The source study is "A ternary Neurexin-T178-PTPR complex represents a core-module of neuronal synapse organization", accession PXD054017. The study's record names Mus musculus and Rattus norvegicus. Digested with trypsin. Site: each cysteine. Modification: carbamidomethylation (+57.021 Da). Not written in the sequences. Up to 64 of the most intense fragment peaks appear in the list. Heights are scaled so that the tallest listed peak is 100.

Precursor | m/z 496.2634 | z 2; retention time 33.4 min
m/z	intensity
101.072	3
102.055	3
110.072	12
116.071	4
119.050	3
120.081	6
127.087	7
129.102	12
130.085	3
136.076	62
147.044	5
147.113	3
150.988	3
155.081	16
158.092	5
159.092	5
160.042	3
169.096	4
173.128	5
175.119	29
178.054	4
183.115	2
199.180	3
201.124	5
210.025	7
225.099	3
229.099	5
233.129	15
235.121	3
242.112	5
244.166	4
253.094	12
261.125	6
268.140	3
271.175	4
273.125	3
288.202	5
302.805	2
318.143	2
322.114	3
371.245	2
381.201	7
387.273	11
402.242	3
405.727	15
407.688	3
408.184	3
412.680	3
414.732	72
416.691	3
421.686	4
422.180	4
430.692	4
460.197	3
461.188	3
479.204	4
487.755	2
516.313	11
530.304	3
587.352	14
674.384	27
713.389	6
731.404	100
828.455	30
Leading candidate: YPGSAEVIR (99%)
Modified residues: none
Elemental formula: C44H70N12O14
Mass error: -1.2 ppm
Share of listed intensity explained: 72%
Bond coverage: 8 of 8
Termini: one end was not made by the enzyme
Residues the ladder does not order: none
Marked peaks: y1 175.119 | y2 288.202 | y3 387.273 | y4 516.313 | y5 587.352 | y6 674.384 | y7 731.404 | y8 828.455 | y8^2+ 414.732 | b2 261.125 | b3 318.143 | y1-NH3 158.092 | y2-NH3 271.175 | y7-H2O 713.389 | y8-H2O^2+ 405.727 | a2 233.129 | parent-NH3^2+ 487.755 | int(PG-CO) 127.087 | int(PG) 155.081 | int(PGS) 242.112 | Imm-E 102.055 | Imm-Y 136.076